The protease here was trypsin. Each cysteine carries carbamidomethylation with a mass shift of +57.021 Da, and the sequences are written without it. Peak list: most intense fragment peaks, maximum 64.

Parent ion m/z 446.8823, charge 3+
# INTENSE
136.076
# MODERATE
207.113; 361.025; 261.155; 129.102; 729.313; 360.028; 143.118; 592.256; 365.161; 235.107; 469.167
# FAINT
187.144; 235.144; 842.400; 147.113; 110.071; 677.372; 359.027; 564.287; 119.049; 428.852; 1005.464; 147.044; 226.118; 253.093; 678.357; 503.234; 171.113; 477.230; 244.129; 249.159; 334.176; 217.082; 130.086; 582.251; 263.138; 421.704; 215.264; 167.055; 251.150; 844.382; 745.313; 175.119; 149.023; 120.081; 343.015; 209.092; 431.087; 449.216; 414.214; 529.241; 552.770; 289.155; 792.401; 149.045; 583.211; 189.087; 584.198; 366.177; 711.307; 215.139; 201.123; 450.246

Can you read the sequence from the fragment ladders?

Precursor m/z = 446.8823, charge = 3+, neutral mass = 1337.625 Da.

y series (read from the C-terminus; start 19.018, water plus a proton):
y1 147.113: +128.095 = K
y2 261.155: +114.042 = N
y4 477.230: +216.075 = a gap that could be D + T, or E + S
y5 592.256: +115.026 = D
y6 729.313: +137.057 = H
y7 842.400: +113.087 = L/I
y8 1005.464: +163.064 = Y
Last y ion to MH+: 333.17 = residues left unassigned

b series, N-terminal end first, starting from the mass of a proton (1.007):
b2 235.107: +234.100 = a gap that could be A + Y, or F + S, or H + P
b3 334.176: +99.069 = V

These steps get as far as [234.100]VYLHD[216.075]NK, leaving the gaps open. L is written for L/I.

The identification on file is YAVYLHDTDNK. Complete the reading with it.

Gap 234.100 -> YA (234.100)
Gap 216.075 -> TD (216.075)
Whole peptide: calculated 1337.625 Da, measured 1337.625.

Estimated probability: 0.99
Matched peaks: 136.076 (imm(Y)), 207.113 (a_2), 261.155 (y_2), 129.102 (y_1-H2O), 729.313 (y_6), 143.118 (int AV-CO), 592.256 (y_5), 365.161 (y_6++), 235.107 (b_2), 469.167 (int HDTD), 235.144 (int VY-CO), 842.400 (y_7), 147.113 (y_1), 110.071 (imm(H)), 1005.464 (y_8), 253.093 (int HD), 503.234 (y_8++), 171.113 (int AV), 477.230 (y_4), 244.129 (y_2-NH3), 334.176 (b_3), 217.082 (int DT), 130.086 (y_1-NH3), 263.138 (int VY), 421.704 (y_7++), 251.150 (int LH), 414.214 (int YLH), 529.241 (int YLHD), 552.770 (y_9++), 189.087 (int DT-CO), 366.177 (int LHD), 711.307 (y_6-H2O)